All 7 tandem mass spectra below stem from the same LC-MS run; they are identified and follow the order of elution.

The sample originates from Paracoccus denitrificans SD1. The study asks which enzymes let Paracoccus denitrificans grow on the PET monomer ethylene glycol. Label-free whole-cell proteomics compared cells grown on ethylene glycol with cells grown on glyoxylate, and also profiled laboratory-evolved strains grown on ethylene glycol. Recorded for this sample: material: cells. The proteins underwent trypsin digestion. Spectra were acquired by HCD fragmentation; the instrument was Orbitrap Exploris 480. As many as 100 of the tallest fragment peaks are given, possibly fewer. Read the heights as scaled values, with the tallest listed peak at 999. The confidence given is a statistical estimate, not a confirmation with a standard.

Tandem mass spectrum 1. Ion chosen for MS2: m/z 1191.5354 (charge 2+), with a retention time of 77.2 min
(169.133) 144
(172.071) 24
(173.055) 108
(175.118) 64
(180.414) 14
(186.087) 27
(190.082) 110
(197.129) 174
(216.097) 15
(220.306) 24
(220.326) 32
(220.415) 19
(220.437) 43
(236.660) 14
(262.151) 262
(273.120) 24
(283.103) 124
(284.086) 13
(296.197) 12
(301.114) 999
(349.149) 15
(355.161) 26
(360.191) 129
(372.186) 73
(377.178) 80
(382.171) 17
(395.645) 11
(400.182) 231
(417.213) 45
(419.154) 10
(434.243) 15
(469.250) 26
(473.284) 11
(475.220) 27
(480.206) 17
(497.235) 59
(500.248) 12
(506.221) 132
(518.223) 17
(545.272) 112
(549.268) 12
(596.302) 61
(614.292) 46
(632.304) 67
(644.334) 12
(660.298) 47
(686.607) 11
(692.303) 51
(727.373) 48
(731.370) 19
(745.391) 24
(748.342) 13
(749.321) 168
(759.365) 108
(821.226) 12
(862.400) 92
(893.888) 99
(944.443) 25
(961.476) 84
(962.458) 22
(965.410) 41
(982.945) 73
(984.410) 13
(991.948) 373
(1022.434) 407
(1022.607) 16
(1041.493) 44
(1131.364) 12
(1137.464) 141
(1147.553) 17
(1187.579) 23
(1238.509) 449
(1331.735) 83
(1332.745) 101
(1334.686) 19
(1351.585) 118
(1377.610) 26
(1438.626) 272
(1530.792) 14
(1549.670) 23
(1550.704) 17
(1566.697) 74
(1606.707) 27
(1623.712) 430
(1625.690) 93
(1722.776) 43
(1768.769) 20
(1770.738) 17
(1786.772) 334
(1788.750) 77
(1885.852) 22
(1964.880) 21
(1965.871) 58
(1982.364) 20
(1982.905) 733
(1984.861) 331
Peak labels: {"b3": 301.114, "y18": 1982.905, "y11": 1238.509, "y15": 1623.712, "y9": 1022.434, "y18^2": 991.948, "y16": 1786.772, "y13": 1438.626, "y2": 262.151, "b4": 400.182, "int VP": 197.129, "y6": 749.321, "int VP-CO": 169.133, "y10": 1137.464, "y4": 506.221, "int PVY": 360.191, "b3-H2O": 283.103, "y12": 1351.585, "int PVYGQ": 545.272, "b2": 173.055, "b7": 759.365, "y16^2": 893.888, "y7": 862.400, "y3": 377.178, "y14": 1566.697, "a4": 372.186, "y18-H2O^2": 982.945, "int PVYGQS": 632.304, "y1": 175.118, "b6": 596.302, "b5": 497.235, "y18-NH3": 1965.871, "y5": 692.303, "int PVYG": 417.213, "y19^2": 1041.493, "y8": 965.410, "int GQ": 186.087, "b9": 944.443, "a3": 273.120, "y14-NH3": 1549.670, "y17": 1885.852, "y18-H2O": 1964.880, "y16-H2O": 1768.769, "a7": 731.370, "b5-NH3": 480.206, "b4-H2O": 382.171, "int YGQ": 349.149, "int QS": 216.097, "b3-NH3": 284.086, "int VPV": 296.197}
Candidate sequences:
1) DGQVPVYGQSITDGCLGWEDSR, probability 90%

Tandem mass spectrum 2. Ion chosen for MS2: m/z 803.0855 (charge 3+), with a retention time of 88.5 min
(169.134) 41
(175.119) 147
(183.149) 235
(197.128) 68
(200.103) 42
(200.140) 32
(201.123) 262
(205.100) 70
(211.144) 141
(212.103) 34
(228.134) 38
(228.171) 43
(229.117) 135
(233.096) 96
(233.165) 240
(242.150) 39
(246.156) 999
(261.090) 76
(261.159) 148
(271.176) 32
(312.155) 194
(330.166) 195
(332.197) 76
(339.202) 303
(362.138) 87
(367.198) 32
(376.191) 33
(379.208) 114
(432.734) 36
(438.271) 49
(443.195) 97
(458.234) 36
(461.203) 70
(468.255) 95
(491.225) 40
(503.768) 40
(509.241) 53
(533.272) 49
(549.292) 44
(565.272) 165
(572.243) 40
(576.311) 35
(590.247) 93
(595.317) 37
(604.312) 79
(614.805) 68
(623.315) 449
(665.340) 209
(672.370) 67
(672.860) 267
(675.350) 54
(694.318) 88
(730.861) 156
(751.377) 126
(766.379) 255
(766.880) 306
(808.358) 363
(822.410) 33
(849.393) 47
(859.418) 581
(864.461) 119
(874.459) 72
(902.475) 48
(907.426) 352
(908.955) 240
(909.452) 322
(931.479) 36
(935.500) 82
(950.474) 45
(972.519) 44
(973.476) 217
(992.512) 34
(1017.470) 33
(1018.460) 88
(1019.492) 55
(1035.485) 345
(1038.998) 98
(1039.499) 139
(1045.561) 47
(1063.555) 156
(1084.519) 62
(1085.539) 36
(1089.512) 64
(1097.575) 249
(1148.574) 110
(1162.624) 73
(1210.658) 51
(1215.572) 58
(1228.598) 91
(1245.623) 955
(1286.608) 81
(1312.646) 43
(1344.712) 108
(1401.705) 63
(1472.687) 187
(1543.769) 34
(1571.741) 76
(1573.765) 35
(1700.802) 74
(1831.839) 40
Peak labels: {"y11": 1245.623, "b6": 623.315, "y7": 808.358, "y8": 907.426, "y9": 1035.485, "int PLQ": 339.202, "a2": 233.165, "y5": 565.272, "b11": 1063.555, "b2": 261.159, "y1": 175.119, "b7": 751.377, "b8": 864.461, "y3": 379.208, "y10": 1148.574, "y11-NH3": 1228.598, "y9-NH3": 1018.460, "y6": 694.318, "b9": 935.500, "b3": 332.197, "b12": 1162.624, "y11-NH3^2": 614.805, "y13": 1401.705, "y9-H2O^2": 509.241, "int VPLQ": 438.271, "int AAG": 200.103, "y4-NH3": 491.225, "int AGV": 228.134, "y9-H2O": 1017.470}
Candidate sequences:
1) FLAAGYQIAAGVPLQVNEGEGFR, probability 99%
Modified residues: none; Formula: C110H167N29O32; Precursor mass error: +0.6 ppm

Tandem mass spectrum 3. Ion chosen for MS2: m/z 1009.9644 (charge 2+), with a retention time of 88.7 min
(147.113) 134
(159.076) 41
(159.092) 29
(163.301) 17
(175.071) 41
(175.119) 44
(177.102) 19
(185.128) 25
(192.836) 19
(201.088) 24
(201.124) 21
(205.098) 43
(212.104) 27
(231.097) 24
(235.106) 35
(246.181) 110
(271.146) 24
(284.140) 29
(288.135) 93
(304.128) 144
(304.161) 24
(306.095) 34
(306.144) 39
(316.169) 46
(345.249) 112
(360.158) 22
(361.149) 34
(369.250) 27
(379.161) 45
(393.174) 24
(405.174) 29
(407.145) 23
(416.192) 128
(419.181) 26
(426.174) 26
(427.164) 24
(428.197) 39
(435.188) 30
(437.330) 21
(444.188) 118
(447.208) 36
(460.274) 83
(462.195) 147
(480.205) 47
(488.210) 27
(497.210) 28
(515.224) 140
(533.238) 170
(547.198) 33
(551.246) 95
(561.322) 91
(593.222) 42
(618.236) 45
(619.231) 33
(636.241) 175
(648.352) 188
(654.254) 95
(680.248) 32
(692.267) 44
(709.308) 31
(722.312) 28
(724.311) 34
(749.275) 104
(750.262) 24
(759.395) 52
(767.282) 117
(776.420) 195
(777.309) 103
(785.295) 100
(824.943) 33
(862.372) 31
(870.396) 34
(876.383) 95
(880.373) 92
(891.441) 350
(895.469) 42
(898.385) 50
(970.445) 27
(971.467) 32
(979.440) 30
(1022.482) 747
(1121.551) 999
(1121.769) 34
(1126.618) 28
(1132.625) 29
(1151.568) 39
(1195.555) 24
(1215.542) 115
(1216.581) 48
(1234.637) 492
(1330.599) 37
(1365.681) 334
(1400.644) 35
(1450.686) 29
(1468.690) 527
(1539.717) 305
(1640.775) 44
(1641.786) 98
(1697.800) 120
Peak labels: {"y10": 1121.551, "y9": 1022.482, "y13": 1468.690, "y11": 1234.637, "y8": 891.441, "y12": 1365.681, "y14": 1539.717, "y7": 776.420, "y6": 648.352, "b7-H2O": 636.241, "b6-H2O": 533.238, "b5-H2O": 462.195, "b3-H2O": 304.128, "y1": 147.113, "y16": 1697.800, "b8-H2O": 767.282, "y3": 345.249, "y2": 246.181, "b8": 785.295, "b6": 551.246, "b7": 654.254, "int FGT-H2O": 288.135, "b9-H2O": 880.373, "y5": 561.322, "y4": 460.274, "y7-NH3": 759.395, "b9": 898.385, "b5": 480.205, "b4": 379.161, "y15": 1640.775, "int FG": 205.098, "b2": 175.071, "int GT": 159.076, "int FGT": 306.144, "int CMIV": 447.208, "int SF": 235.106, "int ACM": 306.095, "b4-H2O": 361.149, "b10-H2O": 979.440, "y13-H2O": 1450.686, "int ACMI": 419.181, "int SFGT": 393.174, "int FG-CO": 177.102}
Candidate sequences:
1) SSFGTACMIVMDQSTDVVK, probability 90%

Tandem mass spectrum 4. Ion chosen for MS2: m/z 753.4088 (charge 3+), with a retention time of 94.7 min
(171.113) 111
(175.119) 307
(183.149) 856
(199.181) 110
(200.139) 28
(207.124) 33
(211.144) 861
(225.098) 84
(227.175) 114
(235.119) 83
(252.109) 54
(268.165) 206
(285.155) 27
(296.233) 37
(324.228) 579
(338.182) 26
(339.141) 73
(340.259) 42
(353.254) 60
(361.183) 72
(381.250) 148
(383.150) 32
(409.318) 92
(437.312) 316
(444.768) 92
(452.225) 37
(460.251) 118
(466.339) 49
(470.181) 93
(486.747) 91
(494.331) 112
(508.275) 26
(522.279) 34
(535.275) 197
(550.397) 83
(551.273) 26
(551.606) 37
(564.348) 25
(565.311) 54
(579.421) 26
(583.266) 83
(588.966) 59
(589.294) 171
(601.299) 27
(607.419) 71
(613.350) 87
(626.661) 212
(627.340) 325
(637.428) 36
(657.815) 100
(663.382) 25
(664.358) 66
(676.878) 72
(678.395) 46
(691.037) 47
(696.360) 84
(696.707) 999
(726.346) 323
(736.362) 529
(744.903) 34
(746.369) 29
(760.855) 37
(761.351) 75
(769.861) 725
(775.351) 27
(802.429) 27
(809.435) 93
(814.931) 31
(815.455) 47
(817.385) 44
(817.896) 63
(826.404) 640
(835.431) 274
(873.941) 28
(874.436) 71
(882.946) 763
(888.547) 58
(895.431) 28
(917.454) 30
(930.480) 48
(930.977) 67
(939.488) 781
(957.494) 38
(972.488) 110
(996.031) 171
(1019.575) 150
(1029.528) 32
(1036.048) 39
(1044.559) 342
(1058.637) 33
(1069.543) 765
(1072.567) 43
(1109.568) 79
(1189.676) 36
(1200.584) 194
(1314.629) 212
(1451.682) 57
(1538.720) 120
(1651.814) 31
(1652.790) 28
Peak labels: {"y18^3": 696.707, "int IP": 211.144, "int IP-CO": 183.149, "y16^2": 939.488, "y9": 1069.543, "y15^2": 882.946, "y13^2": 769.861, "y14^2": 826.404, "int IPI": 324.228, "y6": 736.362, "y18^2": 1044.559, "y12^2": 726.346, "int IPII": 437.312, "y1": 175.119, "y7": 835.431, "y11": 1314.629, "b3": 268.165, "y9^2": 535.275, "y10": 1200.584, "y17^2": 996.031, "y5": 589.294, "b4": 381.250, "y13": 1538.720, "y4": 460.251, "int II": 227.175, "b5": 494.331, "b2": 171.113, "int II-CO": 199.181, "y8": 972.488, "y11^2": 657.815, "int SHNM": 470.181, "y8^2": 486.747, "int SH": 225.098, "int PH": 235.119, "int PIILI": 550.397, "y13-NH3^2": 761.351, "int SHN": 339.141, "y3": 361.183, "y15-NH3^2": 874.436, "b6": 607.419, "y16-NH3^2": 930.977, "y17^3": 664.358, "y14-NH3^2": 817.896, "a4": 353.254, "y12": 1451.682, "int HN": 252.109, "a5": 466.339, "y16-H2O^2": 930.480, "int IIL": 340.259, "y18-NH3^2": 1036.048, "int ISHN": 452.225, "y13-H2O^2": 760.855, "int PIILIS": 637.428, "b11": 1189.676, "int PH-CO": 207.124, "b10": 1058.637, "int HNM": 383.150, "y14": 1651.814, "y15-H2O^2": 873.941, "a6": 579.421, "int ISH": 338.182}
Candidate sequences:
1) GIPIILISHNMPHVFEVADR, probability 99%
Modified residues: none; Formula: C103H164N28O27S; Precursor mass error: +0.2 ppm

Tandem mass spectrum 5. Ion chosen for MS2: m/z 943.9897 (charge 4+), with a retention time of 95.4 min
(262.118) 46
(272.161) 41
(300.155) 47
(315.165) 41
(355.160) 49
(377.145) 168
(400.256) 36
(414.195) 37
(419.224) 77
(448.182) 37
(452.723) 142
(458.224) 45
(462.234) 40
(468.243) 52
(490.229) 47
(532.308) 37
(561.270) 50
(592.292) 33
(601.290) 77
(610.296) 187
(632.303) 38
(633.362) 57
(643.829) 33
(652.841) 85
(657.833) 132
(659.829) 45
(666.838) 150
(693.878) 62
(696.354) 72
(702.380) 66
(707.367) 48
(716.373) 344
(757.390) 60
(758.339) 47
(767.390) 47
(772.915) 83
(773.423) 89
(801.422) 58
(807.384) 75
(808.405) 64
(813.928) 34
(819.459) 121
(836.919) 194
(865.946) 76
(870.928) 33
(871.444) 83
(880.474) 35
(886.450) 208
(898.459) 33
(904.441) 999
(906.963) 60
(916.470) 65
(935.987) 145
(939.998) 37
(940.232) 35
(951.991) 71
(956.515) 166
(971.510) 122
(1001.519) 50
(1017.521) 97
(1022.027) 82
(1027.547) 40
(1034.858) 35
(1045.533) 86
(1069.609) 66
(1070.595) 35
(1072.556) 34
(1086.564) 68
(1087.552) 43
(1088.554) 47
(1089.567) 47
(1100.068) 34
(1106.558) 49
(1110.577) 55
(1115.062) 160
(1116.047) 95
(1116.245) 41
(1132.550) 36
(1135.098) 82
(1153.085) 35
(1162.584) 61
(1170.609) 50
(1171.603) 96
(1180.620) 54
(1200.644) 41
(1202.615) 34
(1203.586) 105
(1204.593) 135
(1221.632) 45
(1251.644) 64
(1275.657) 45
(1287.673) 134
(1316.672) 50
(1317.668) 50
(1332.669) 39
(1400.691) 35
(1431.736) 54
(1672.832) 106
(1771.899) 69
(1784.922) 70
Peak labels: {"b14^2": 716.373, "y18^2": 886.450, "y17^2": 836.919, "b12^2": 610.296, "y10": 956.515, "y23^2": 1115.062, "b13^2": 666.838, "y19^2": 935.987, "y13": 1287.673, "b13-H2O^2": 657.833, "y20^2": 971.510, "y9": 819.459, "y17": 1672.832, "y24^2": 1171.603, "b15^2+i": 773.423, "b15^2": 772.915, "y21^2": 1022.027, "b12-H2O^2": 601.290, "y5": 419.224, "b17^2": 865.946, "b19^2": 951.991, "y18": 1771.899, "y11": 1069.609, "b18^2": 916.470, "y16^2": 808.405, "y14^2": 693.878, "b16^2": 801.422, "y7": 633.362, "b14": 1431.736, "b20^2": 1001.519, "y23-NH3^2": 1106.558, "b14-H2O^2": 707.367, "int IGE": 300.155, "y12": 1200.644, "int GTGV": 315.165, "b3": 272.161, "b13": 1332.669, "y6": 532.308, "b11": 1132.550, "b28-NH3^2": 1400.691}
Candidate sequences:
1) IGTGVMIDHAHSIVIGETAVVGNDVSMLHSVTLGGTGK, probability 99%
Modified residues: none; Formula: C162H270N46O53S2; Precursor mass error: +0.2 ppm

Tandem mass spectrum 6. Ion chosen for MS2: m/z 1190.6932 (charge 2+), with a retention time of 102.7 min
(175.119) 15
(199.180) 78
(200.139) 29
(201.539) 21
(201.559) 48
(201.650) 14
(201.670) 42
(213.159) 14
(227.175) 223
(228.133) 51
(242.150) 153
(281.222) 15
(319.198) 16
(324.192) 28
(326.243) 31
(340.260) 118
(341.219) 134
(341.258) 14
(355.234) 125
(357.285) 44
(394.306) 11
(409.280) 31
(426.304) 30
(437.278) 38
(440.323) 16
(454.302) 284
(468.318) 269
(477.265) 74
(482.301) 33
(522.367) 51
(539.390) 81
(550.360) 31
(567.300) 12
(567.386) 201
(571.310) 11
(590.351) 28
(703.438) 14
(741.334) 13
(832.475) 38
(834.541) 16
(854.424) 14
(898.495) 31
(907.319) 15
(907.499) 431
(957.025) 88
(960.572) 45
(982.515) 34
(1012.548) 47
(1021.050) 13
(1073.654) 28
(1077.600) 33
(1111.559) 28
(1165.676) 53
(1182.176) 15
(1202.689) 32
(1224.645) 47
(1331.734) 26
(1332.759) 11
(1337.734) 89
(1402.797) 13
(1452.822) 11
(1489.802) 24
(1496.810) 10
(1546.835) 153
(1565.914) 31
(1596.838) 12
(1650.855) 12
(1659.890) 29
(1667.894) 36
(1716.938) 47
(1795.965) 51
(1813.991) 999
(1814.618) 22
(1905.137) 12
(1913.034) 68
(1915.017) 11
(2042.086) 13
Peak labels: {"y18": 1813.991, "y18^2": 907.499, "int LIQV": 454.302, "b4": 468.318, "b2": 227.175, "b5": 567.386, "int IQ": 242.150, "y15": 1546.835, "int IQV": 341.219, "int LIQ": 355.234, "b3": 340.260, "y19^2": 957.025, "a5": 539.390, "a2": 199.180, "y5": 477.265, "y19": 1913.034, "y18-H2O": 1795.965, "int QV": 228.133, "y20-NH3^2": 1012.548, "y17": 1716.938, "y9": 960.572, "y8": 832.475, "y21^2": 1077.600, "y11": 1202.689, "b5-NH3": 550.360, "y18-H2O^2": 898.495, "y16": 1659.890, "y2-H2O": 200.139, "y10": 1073.654, "y6": 590.351, "y12": 1331.734, "y14": 1489.802, "y3": 319.198, "b8": 834.541, "a4": 440.323, "p-NH3^2": 1182.176, "y7": 703.438, "y20^2": 1021.050, "y13": 1402.797}
Candidate sequences:
1) ILIQVPGIGSAEELKELIGTTAK, probability 99%
Modified residues: none; Formula: C107H186N26O34; Precursor mass error: +3.9 ppm

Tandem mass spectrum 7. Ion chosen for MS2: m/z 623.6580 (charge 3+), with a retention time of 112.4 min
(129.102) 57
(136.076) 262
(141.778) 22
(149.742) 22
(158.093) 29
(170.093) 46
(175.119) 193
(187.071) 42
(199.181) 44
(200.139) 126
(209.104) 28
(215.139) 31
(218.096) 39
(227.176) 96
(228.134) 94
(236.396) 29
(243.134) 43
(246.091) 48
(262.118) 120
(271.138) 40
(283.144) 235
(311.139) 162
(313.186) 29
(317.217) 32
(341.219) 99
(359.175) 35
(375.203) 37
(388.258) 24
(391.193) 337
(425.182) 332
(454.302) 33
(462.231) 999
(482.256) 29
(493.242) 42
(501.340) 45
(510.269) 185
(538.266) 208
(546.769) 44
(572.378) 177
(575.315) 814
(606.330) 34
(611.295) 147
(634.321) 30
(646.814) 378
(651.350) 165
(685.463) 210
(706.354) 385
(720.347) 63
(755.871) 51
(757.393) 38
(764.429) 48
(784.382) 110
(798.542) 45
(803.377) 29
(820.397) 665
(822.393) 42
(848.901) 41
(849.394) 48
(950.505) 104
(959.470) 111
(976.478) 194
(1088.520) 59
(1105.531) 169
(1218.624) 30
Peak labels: {"y4": 462.231, "y5": 575.315, "y7": 820.397, "y6": 706.354, "y3": 391.193, "b3": 425.182, "Y immonium": 136.076, "a2": 283.144, "b4": 538.266, "y1": 175.119, "a4": 510.269, "y10": 1105.531, "b5": 651.350, "b2": 311.139, "int NI-CO": 200.139, "int FN": 262.118, "y9-NH3": 959.470, "b8": 950.505, "int NII": 341.219, "int II": 227.176, "int NI": 228.134, "int NM": 246.091, "b6": 764.429, "int II-CO": 199.181, "int IE": 243.134, "int EG": 187.071, "int GVN": 271.138, "int NM-CO": 218.096, "int FNI": 375.203, "int NML": 359.175, "int NIII": 454.302, "int IE-CO": 215.139, "b5-NH3": 634.321, "y11": 1218.624, "y7-NH3": 803.377, "y1-NH3": 158.093}
Candidate sequences:
1) YFNIIIEGVNMLASER, probability 99%
Modified residues: none; Formula: C84H133N21O25S; Precursor mass error: +1.0 ppm